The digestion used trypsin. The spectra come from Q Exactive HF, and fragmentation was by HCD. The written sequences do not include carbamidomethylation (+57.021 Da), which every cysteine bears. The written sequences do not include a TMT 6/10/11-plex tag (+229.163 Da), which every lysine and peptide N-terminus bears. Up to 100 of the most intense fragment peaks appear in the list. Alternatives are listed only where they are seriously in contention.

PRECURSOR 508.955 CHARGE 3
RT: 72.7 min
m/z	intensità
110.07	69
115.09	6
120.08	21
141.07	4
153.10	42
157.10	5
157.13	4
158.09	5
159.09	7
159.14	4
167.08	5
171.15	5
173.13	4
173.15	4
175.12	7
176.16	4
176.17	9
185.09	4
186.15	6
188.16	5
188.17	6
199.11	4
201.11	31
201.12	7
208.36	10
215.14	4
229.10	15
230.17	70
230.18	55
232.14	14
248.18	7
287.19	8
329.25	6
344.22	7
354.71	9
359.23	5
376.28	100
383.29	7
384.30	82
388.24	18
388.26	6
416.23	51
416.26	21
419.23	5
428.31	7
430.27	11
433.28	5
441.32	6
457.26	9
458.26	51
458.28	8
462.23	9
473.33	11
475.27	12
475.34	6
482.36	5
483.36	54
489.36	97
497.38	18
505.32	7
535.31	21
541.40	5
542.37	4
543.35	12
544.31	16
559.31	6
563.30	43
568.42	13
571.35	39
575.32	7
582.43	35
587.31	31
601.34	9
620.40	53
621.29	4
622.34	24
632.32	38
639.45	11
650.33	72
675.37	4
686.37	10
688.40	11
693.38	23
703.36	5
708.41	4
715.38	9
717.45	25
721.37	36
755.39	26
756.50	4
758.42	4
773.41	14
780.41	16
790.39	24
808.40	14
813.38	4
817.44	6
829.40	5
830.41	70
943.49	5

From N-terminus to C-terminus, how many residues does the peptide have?
Residue count: 10.

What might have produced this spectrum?
1. GEFSASPMLK | confident

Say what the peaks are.
376.28 = y1, 489.36 = y2, 620.40 = y3, 717.45 = y4, 359.23 = y4^2+, 287.19 = b1, 416.23 = b2, 563.30 = b3, 650.33 = b4, 721.37 = b5, 808.40 = b6, 632.32 = b4-H2O, 703.36 = b5-H2O, 790.39 = b6-H2O, 388.24 = a2, 535.31 = a3, 622.34 = a4, 693.38 = a5, 780.41 = a6, 120.08 = imm(F), 230.17 = whole tag

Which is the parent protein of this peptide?
Serine/arginine repetitive matrix protein 2 (SRRM2, Q9UQ35), residues 1119 to 1128.